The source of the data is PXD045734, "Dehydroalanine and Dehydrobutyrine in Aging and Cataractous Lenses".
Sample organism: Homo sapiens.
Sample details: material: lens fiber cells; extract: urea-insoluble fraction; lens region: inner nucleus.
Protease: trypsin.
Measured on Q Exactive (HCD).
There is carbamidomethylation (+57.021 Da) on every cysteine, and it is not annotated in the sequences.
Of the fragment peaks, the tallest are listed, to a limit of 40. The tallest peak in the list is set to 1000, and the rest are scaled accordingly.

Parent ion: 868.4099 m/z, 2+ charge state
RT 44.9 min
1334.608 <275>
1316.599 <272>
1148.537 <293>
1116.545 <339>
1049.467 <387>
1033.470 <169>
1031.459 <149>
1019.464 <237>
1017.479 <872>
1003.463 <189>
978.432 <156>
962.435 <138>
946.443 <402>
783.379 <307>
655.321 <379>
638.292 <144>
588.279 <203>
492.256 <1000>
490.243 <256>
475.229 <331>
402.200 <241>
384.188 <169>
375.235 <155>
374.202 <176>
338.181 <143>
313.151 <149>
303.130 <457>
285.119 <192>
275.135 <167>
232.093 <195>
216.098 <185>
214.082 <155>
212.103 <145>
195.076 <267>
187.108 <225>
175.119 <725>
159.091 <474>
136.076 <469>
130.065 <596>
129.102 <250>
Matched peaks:
* 175.12 = y1+
* 338.18 = y2+
* 492.26 = y4+
* 655.32 = y5+
* 783.38 = y6+
* 946.44 = y7+
* 1017.48 = y8+
* 1116.55 = y9+
* 1334.61 = y10+
* 187.11 = b2+
* 402.20 = b5+
* 475.23 = y4-NH3+
* 638.29 = y5-NH3+
* 313.15 = b4-H2O+
* 384.19 = b5-H2O+
* 374.20 = a5+
* 214.08 = internal SSG-H2O
* 216.10 = internal SGA
* 232.09 = internal SSG
* 303.13 = internal SSGA
* 136.08 = immonium Y
* 159.09 = immonium W
Sequence: VSSGAW[+31.9898]VAYQYPGYR, probability 0.50